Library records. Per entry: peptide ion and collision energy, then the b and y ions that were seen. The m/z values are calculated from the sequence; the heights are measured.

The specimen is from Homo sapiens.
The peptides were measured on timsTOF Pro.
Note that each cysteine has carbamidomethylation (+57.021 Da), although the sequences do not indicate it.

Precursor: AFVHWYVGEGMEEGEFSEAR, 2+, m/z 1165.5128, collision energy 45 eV
- 455.240 = 999 = b4
- 462.231 = 120 = y4
- 609.299 = 241 = y5
- 641.319 = 806 = b5
- 738.342 = 951 = y6
- 804.383 = 289 = b6
- 903.451 = 819 = b7
- 924.406 = 277 = y8
- 1089.515 = 120 = b9
- 1184.489 = 277 = y10
- 1241.510 = 313 = y11
- 1277.577 = 277 = b11

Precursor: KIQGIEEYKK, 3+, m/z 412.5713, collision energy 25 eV
- 275.208 = 534 = y2
- 370.245 = 910 = b3
- 427.266 = 495 = b4
- 438.271 = 999 = y3
- 540.350 = 208 = b5
- 554.306 = 435 = y9++
- 567.314 = 574 = y4
- 696.356 = 583 = y5
- 809.440 = 109 = y6
- 866.462 = 228 = y7

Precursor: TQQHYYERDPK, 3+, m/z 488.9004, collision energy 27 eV
- 230.114 = 82 = b2
- 244.166 = 659 = y2
- 248.119 = 292 = b4++
- 358.172 = 82 = b3
- 411.182 = 258 = b6++
- 495.231 = 79 = b4
- 515.294 = 105 = y4
- 553.754 = 131 = b8++
- 554.265 = 352 = y8++
- 611.268 = 999 = b9++
- 618.294 = 37 = y9++
- 644.336 = 97 = y5
- 658.294 = 161 = b5
- 682.323 = 251 = y10++
- 807.400 = 355 = y6
- 970.463 = 183 = y7
- 1106.501 = 37 = b8
- 1107.522 = 243 = y8

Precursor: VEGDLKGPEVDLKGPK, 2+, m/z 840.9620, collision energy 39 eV
- 244.166 = 500 = y2
- 286.140 = 999 = b3
- 301.187 = 479 = y3
- 401.167 = 560 = b4
- 429.282 = 581 = y4
- 514.251 = 245 = b5
- 542.366 = 387 = y5
- 642.346 = 856 = b6
- 657.393 = 316 = y6
- 699.367 = 642 = b7
- 756.461 = 102 = y7
- 796.420 = 102 = b8
- 982.557 = 255 = y9
- 1024.531 = 724 = b10
- 1039.578 = 112 = y10
- 1139.558 = 245 = b11
- 1167.673 = 224 = y11
- 1252.642 = 204 = b12
- 1380.737 = 540 = b13

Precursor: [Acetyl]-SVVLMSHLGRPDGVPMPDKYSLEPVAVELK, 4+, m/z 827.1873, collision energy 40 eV
- 229.118 = 732 = b2
- 260.197 = 247 = y2
- 328.187 = 732 = b3
- 378.237 = 623 = y7++
- 389.239 = 237 = y3
- 441.271 = 544 = b4
- 442.758 = 277 = y8++
- 488.308 = 425 = y4
- 559.345 = 653 = y5
- 561.808 = 583 = b10++
- 572.311 = 247 = b5
- 658.413 = 495 = y6
- 659.343 = 485 = b6
- 667.848 = 712 = b12++
- 688.395 = 366 = y12++
- 696.359 = 99 = b13++
- 745.893 = 653 = b14++
- 745.909 = 495 = y13++
- 755.466 = 465 = y7
- 794.419 = 218 = b15++
- 794.435 = 692 = y14++
- 859.939 = 109 = b16++
- 859.955 = 415 = y15++
- 884.509 = 287 = y8
- 908.466 = 742 = b17++
- 908.482 = 336 = y16++
- 909.486 = 999 = b8
- 965.979 = 514 = b18++
- 997.593 = 267 = y9
- 1030.027 = 435 = b19++
- 1084.625 = 99 = y10
- 1092.567 = 99 = y20++
- 1334.688 = 218 = b12
- 1391.710 = 119 = b13
- 1490.778 = 435 = b14
- 1490.810 = 109 = y13

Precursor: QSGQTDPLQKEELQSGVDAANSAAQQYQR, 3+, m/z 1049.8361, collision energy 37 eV
- 466.241 = 369 = y3
- 594.299 = 676 = y4
- 617.253 = 999 = b6
- 727.860 = 599 = b13++
- 783.369 = 184 = y15++
- 793.395 = 154 = y6
- 863.916 = 953 = b16++
- 864.432 = 169 = y7
- 913.450 = 476 = b17++
- 970.963 = 953 = b18++
- 1042.000 = 384 = b20++
- 1065.507 = 953 = y9
- 1083.543 = 400 = b10
- 1161.059 = 707 = y21++
- 1207.581 = 338 = y11
- 1213.575 = 815 = b24++
- 1322.608 = 323 = y12

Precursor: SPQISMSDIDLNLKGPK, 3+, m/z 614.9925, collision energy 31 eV
- 244.166 = 406 = y2
- 301.187 = 768 = y3
- 313.151 = 674 = b3
- 385.250 = 637 = y7++
- 426.235 = 631 = b4
- 429.282 = 393 = y4
- 442.764 = 425 = y8++
- 499.306 = 475 = y9++
- 513.267 = 425 = b5
- 542.366 = 256 = y5
- 556.819 = 475 = y10++
- 600.335 = 637 = y11++
- 644.307 = 131 = b6
- 656.409 = 599 = y6
- 665.855 = 493 = y12++
- 709.371 = 780 = y13++
- 731.339 = 156 = b7
- 765.913 = 705 = y14++
- 769.493 = 400 = y7
- 800.406 = 362 = b15++
- 829.943 = 144 = y15++
- 846.366 = 300 = b8
- 878.469 = 212 = y16++
- 884.520 = 999 = y8
- 997.604 = 343 = y9
- 1074.477 = 237 = b10
- 1112.631 = 368 = y10
- 1199.663 = 69 = y11
- 1417.736 = 137 = y13

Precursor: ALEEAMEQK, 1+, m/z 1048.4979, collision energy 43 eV
- 404.214 = 903 = y3
- 514.251 = 230 = b5
- 535.254 = 788 = y4
- 606.292 = 788 = y5
- 774.334 = 557 = b7
- 902.392 = 999 = b8